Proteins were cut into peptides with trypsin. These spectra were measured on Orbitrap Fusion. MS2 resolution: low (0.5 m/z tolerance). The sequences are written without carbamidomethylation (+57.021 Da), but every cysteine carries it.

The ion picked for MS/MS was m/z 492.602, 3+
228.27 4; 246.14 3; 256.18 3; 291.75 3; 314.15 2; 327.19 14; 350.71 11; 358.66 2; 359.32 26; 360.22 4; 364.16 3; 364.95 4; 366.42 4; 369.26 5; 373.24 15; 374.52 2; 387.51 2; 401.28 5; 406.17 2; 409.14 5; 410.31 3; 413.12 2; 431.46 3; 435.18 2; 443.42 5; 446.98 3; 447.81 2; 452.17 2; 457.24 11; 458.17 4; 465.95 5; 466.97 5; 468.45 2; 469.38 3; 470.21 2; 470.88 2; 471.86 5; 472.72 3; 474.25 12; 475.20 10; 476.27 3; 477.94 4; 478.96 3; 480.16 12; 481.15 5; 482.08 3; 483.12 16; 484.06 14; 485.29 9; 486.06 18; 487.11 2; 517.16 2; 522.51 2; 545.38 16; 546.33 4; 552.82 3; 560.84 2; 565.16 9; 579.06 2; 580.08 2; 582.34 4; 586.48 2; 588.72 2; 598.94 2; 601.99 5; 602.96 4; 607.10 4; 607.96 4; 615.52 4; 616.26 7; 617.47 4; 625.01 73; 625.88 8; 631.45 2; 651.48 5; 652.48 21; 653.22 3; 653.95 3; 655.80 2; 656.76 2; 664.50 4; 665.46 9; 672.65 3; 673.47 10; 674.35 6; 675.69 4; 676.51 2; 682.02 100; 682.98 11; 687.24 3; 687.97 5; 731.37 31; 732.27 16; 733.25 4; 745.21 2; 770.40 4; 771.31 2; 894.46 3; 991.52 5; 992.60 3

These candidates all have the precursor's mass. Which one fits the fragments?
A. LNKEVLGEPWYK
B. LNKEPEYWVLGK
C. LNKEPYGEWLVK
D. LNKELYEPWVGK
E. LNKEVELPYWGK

(C)
Count the b and y ions that match: 8 for A, 13 for B, 22 for C, 9 for D and 9 for E.

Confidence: 0.99
Annotated peaks: 246.14: y2 | 359.32: y3 | 545.38: y4 | 731.37: y6 | 894.46: y7 | 991.52: y8 | 625.01: y10(2+) | 682.02: y11(2+) | 582.34: b5 | 373.24: b6(2+) | 665.46: b11(2+) | 457.24: b8-H2O(2+) or a4 | 360.22: y3 13C | 546.33: y4 13C | 732.27: y6 13C | 992.60: y8 13C